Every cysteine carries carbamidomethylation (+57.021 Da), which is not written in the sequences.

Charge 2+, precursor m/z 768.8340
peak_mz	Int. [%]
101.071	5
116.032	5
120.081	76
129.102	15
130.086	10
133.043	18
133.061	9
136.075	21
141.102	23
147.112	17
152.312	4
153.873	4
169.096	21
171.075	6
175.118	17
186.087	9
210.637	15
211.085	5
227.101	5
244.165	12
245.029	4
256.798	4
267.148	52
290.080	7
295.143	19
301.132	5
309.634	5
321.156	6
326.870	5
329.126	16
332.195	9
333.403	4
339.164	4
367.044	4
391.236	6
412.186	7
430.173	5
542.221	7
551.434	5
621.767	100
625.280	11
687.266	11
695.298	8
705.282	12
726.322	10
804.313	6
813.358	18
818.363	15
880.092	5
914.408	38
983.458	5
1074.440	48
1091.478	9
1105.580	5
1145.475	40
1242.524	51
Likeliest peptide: FFPACTSTGEYEK
Confidence in the match: near certain, 99%
Calculated monoisotopic mass: 1535.6602 Da
Error: -4.4 ppm
Intensity explained: 71%
Bonds covered: 9 of 12
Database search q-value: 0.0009
Precursor neutral mass: 1535.653 Da
Order not fixed by the main ion series: G9-E12
Peak identities:
120.081	imm(F)
129.102	y(1)-H2O
130.086	y(1)-NH3
133.043	imm(C(cam))
136.075	imm(Y)
141.102	int PA-CO
147.112	y(1)
169.096	int PA
267.148	a(2)
295.143	b(2)
329.126	int PAC
430.173	int PACT
621.767	y(11)++
625.280	y(5)
695.298	y(12)++
726.322	y(6)
813.358	y(7)
914.408	y(8)
1074.440	y(9)
1145.475	y(10)
1242.524	y(11)

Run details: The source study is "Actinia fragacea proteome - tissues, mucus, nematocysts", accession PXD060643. Sample source (organism): Actinia fragacea. Recorded for this sample: material: nematocysts; extract: SDT buffer protein extract, trypsin digest. Digestion of the proteins employed trypsin. The spectra were recorded on Q Exactive HF.